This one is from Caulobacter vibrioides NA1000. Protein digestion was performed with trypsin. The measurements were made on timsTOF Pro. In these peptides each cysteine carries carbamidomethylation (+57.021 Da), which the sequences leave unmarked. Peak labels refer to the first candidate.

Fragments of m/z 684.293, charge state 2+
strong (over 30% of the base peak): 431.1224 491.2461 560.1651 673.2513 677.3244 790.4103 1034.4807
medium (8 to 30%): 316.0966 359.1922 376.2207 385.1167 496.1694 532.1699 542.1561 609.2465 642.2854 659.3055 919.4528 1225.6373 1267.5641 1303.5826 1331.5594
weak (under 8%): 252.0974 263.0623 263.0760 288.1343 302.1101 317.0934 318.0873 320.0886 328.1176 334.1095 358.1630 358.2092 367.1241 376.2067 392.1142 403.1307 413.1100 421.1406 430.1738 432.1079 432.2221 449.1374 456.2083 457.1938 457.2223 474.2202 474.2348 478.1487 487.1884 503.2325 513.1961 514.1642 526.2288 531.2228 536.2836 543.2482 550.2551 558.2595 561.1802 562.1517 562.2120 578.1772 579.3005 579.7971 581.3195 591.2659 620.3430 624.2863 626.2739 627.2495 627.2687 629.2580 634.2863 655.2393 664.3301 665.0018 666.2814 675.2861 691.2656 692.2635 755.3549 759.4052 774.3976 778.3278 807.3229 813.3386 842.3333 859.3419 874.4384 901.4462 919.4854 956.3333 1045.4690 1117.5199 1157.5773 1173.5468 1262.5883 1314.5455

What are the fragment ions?
316.0966 (b3-H2O) | 334.1095 (b3) | 358.1630 (int(DEL)) | 358.2092 (y3-H2O) | 359.1922 (y3-NH3) | 376.2207 (y3) | 392.1142 (int(M(ox)DE)) | 421.1406 (a4) | 430.1738 (int(WDQ)) | 431.1224 (b4-H2O) | 449.1374 (b4) | 474.2202 (y4-NH3) | 491.2461 (y4) | 531.2228 (int(WDQT)) | 560.1651 (b5-H2O) | 578.1772 (b5) | 591.2659 (y9²⁺) | 659.3055 (y5-H2O) | 673.2513 (b6-H2O) | 675.2861 (prec-H2O²⁺) | 677.3244 (y5) | 691.2656 (b6) | 790.4103 (y6) | 813.3386 (b7-CH4SO) | 859.3419 (b7-H2O) | 901.4462 (y7-H2O) | 919.4528 (y7) | 1034.4807 (y8) | 1117.5199 (y9-CH4SO)

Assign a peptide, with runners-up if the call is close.
EGM(ox)DELWDQTK (prob. 0.99)

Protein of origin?
Aspartate-semialdehyde dehydrogenase (asd, A0A0H3C356), residues 164 to 174.

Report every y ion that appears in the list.
y3, y4, y5, y6, y7, y8 and y9.

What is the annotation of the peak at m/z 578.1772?
The peak at m/z 578.1772 comes from b5, that is, the first 5 residues (EGMDE), charge 1+.

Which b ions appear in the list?
b3, b4, b5 and b6.